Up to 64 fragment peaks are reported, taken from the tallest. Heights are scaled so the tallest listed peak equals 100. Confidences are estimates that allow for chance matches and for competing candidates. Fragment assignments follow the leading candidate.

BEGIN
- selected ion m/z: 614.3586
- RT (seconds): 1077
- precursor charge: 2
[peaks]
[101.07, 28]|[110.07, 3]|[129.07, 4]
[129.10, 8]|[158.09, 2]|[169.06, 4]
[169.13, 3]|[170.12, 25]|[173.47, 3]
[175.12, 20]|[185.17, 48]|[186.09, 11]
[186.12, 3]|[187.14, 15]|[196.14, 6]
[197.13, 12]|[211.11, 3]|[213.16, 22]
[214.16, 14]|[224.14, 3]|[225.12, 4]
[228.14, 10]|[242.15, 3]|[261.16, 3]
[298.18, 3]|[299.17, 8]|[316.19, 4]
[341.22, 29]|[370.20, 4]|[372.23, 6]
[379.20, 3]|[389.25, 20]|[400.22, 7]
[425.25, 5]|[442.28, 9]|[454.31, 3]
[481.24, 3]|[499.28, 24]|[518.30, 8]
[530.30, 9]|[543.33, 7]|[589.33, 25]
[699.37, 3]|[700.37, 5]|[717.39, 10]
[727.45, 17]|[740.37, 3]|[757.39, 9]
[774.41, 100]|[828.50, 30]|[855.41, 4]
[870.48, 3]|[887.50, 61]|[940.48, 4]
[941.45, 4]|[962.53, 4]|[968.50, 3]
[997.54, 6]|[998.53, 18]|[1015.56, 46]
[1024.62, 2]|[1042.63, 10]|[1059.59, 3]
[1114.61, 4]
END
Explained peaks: 175.12: y1 +R, 389.25: y2 +K(hib), 518.30: y3 +E, 589.33: y4 +A, 717.39: y5 +Q, 774.41: y6 +G, 887.50: y7 +L, 1015.56: y8 +Q, 213.16: b2 +LV, 341.22: b3 +Q, 454.31: b4 +L, 158.09: y1-NH3, 372.23: y2-NH3, 699.37: y5-H2O, 700.37: y5-NH3, 757.39: y6-NH3, 379.20: y6-NH3++, 870.48: y7-NH3, 997.54: y8-H2O, 998.53: y8-NH3, 499.28: y8-H2O++, 185.17: a2, 186.09: int. GQ, 214.16: int. QL-CO, 228.14: int. VQ, 242.15: int. QL, 299.17: int. QLG, 101.07: Imm-Q
Interpretation: LVQLGQAEK(hib)R
Confidence: 90%
Mods: hydroxyisobutyrylation on K9
Chemical formula: C53H94N16O17
Calculated mass: 1226.6983 Da
Explained intensity: 70%
Bond coverage: 8 of 9
Protein match: Ubiquinone biosynthesis protein COQ9, mitochondrial (Coq9, Q8K1Z0)
Protein positions: 162-171
Species: Mus musculus
Stretches of unproven order: L1-V2

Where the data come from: The sample under study is from Mus musculus. Protease used: trypsin. Which instrument and fragmentation? Q Exactive Plus and HCD.